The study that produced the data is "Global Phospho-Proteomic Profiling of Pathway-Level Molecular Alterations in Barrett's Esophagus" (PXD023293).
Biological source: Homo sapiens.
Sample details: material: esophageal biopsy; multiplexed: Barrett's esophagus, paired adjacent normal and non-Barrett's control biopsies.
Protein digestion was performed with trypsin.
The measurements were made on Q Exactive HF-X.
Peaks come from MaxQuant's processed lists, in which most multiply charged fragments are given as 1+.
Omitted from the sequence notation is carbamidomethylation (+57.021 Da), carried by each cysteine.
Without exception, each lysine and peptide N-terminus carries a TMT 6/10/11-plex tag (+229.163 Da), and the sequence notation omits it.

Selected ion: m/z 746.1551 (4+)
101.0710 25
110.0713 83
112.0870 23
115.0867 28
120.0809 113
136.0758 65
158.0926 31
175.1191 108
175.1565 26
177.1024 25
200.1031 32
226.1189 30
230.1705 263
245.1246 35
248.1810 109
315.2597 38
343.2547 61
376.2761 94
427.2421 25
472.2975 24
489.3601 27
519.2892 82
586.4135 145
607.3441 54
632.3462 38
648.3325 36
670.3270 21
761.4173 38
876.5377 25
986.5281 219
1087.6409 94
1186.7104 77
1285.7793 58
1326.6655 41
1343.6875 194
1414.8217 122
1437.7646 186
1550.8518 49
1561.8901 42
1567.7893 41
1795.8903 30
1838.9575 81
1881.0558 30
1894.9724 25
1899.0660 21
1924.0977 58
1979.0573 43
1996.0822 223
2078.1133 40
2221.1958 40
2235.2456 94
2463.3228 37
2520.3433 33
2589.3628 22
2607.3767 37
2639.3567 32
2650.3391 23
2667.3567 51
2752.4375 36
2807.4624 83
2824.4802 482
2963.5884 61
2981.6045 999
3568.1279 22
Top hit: LEEKEVVEFYRDPQLEGSLSR
Probability: 99%
Also possible: none
Mods: only the fixed ones
Elemental formula: C127[13C]8H215N31[15N]2O42
Monoisotopic mass: 2980.5911 Da
Backbone bonds with an ion: 15 of 20
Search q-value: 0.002
Source protein: Envoplakin (EVPL, Q92817)
Protein's organism: Homo sapiens
Precursor neutral mass: 2980.591 Da
Fragment annotation: 101.0710 [imm Q] | 112.0870 [imm R-NH3] | 120.0809 [imm F] | 136.0758 [imm Y] | 158.0926 [y1-NH3] | 175.1191 [y1] | 230.1705 [cleaved tag] | 245.1246 [y2-NH3] | 315.2597 [a1] | 343.2547 [b1] | 472.2975 [b2] | 519.2892 [y5] | 648.3325 [y6] | 761.4173 [y7] | 986.5281 [y9] | 1087.6409 [b5] | 1186.7104 [b6] | 1285.7793 [b7] | 1414.8217 [b8] | 1561.8901 [b9] | 1567.7893 [y13] | 1795.8903 [y15] | 1881.0558 [b11] | 1894.9724 [y16] | 1979.0573 [b12-NH3] | 1996.0822 [b12] | 2221.1958 [b14] | 2463.3228 [b16] | 2520.3433 [b17] | 2589.3628 [b18-H2O] | 2607.3767 [b18] | 2639.3567 [y20] | 2981.6045 [precursor]